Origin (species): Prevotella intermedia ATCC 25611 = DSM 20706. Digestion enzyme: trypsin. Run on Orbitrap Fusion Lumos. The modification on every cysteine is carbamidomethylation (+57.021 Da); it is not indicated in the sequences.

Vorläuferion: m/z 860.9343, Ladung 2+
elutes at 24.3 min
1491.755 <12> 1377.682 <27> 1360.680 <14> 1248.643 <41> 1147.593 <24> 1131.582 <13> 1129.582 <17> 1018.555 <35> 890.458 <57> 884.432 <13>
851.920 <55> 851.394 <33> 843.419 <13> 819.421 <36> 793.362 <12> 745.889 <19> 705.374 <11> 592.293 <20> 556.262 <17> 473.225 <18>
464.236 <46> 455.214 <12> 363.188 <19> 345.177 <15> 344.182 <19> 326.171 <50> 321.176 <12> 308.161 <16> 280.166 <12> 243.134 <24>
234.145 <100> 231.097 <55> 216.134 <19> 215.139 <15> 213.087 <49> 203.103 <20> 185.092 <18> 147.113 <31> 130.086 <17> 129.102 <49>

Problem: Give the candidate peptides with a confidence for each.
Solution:
* Q[+0.9840]TLETEKANLQTESK (0.99)

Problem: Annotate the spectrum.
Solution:
129.10 → y1-18
130.09 → y1-17
147.11 → y1
203.10 → a2
213.09 → b2-18
215.14 → internal TL
216.13 → y2-18
231.10 → b2
234.15 → y2
243.13 → internal LE
326.17 → b3-18
344.18 → b3
345.18 → y3-18
363.19 → y3
455.21 → b4-18
464.24 → y4
473.23 → b4
556.26 → b5-18
592.29 → y5
705.37 → y6
745.89 → y13^2
819.42 → y7
851.92 → precursor-18^2
884.43 → b8-18
890.46 → y8
1018.56 → y9
1129.58 → b10
1147.59 → y10
1248.64 → y11
1377.68 → y12

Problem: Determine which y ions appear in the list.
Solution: y1, y2, y3, y4, y5, y6, y7, y8, y9, y10, y11, y12 and y13.